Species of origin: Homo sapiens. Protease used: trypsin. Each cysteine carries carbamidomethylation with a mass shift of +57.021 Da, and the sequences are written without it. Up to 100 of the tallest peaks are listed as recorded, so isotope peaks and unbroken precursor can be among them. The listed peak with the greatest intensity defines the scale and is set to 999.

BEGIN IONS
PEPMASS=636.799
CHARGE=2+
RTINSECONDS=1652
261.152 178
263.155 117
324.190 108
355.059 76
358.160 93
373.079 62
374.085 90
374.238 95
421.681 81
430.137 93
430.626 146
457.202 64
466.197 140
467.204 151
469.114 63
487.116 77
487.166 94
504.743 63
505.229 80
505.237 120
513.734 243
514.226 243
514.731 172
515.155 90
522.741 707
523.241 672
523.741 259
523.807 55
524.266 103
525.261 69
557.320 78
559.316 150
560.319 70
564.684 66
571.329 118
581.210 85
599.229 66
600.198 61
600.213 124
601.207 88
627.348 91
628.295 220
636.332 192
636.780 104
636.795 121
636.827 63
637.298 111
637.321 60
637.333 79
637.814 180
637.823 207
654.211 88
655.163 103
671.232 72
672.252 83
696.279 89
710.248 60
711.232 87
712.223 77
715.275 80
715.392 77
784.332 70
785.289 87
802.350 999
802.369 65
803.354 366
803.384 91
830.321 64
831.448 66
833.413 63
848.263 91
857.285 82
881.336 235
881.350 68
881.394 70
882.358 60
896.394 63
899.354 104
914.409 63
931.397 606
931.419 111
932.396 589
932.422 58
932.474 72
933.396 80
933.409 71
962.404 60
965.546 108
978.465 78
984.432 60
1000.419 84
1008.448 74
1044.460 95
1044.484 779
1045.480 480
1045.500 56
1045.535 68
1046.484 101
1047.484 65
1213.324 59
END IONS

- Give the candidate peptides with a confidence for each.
  #1 EVLEY[Phospho]NAIGGK [confident, 99%]

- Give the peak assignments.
  261.152 = y(3)+ +GGK, 374.238 = y(4)+ +I, 559.316 = y(6)+ +NA, 802.350 = y(7)+ +Y[Phospho], 931.397 = y(8)+ +E, 466.197 = y(8)++, 1044.484 = y(9)+ +L, 522.741 = y(9)++, 899.354 = b(7)+, 457.202 = y(8)-H2O++, 513.734 = y(9)-H2O++, 514.226 = y(9)-NH3++, 324.190 = b(3)-H2O+, 881.350 = b(7)-H2O+, 628.295 = p-NH3++, 636.795 = p++, 373.079 = internal EY[Phospho], 514.731 = y(9)-NH3++ isotope, 523.241 = y(9)++ isotope, 523.741 = y(9)++ 2nd isotope, 560.319 = y(6)+ isotope, 637.298 = p++ isotope, 803.354 = y(7)+ isotope, 882.358 = b(7)-H2O+ isotope, 932.396 = y(8)+ isotope, 933.396 = y(8)+ 2nd isotope, 1045.480 = y(9)+ isotope, 1046.484 = y(9)+ 2nd isotope, 1047.484 = y(9)+ 3rd isotope

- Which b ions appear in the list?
  b7.

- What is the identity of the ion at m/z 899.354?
  m/z 899.354 corresponds to b(7)+, i.e. the first 7 residues (EVLEYNA), charge 1+.

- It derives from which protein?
  Farnesyl pyrophosphate synthase (FDPS, P14324), residues 113 to 123.